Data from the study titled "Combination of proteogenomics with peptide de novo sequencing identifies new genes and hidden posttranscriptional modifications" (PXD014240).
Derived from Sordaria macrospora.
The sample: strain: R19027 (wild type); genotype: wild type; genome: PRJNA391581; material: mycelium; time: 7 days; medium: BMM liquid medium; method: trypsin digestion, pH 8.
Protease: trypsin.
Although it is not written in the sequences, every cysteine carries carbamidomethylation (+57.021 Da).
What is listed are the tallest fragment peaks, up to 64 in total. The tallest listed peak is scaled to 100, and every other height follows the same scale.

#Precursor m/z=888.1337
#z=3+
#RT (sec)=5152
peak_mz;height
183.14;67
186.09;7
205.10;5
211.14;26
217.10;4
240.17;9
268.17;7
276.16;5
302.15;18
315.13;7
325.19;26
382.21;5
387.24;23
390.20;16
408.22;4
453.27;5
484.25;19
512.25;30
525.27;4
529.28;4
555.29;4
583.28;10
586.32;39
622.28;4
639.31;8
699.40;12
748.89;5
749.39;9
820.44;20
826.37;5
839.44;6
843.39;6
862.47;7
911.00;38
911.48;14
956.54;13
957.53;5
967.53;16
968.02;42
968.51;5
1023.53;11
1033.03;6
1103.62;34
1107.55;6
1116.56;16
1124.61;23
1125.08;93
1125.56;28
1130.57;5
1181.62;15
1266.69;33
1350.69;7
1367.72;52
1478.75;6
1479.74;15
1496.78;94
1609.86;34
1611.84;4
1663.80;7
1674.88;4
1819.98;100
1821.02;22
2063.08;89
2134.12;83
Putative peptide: FGPINAENPLIETYFTRLPVNEK
Match probability: 99%
Close rivals: none
Modifications: none
Precursor mass error: -0.4 ppm
From protein: Glycogen debranching enzyme (SMACR_01428, A0A8S8ZXT7)
Residues: 460-482
Protein's organism: Sordaria macrospora
Residues the ladder does not order: F1-G2, I4-N5, P9-L10, T16-R17, P19-V20, E22-K23
Marked peaks:
- y2, 276.16
- y3, 390.20
- y5, 586.32
- y6, 699.40
- y8, 956.54
- y9, 1103.62
- y10, 1266.69
- y11, 1367.72
- y12, 1496.78
- y12(2+), 748.89
- y13, 1609.86
- y15, 1819.98
- y16(2+), 967.53
- y17, 2063.08
- y18, 2134.12
- b2, 205.10
- b3, 302.15
- b5, 529.28
- b8, 843.39
- y11-17, 1350.69
- y12-18, 1478.75
- y12-17, 1479.74
- y17-17(2+), 1023.53
- b5-17, 512.25
- b6-17, 583.28
- b8-17, 826.37
- NA internal, 186.09
- PI internal, 211.14
- GPI internal, 268.17
- NAE internal, 315.13
- PIN internal, 325.19
- GPIN internal, 382.21
- PLIE internal, 453.27
- PINAE internal, 525.27
- PINAEN internal, 639.31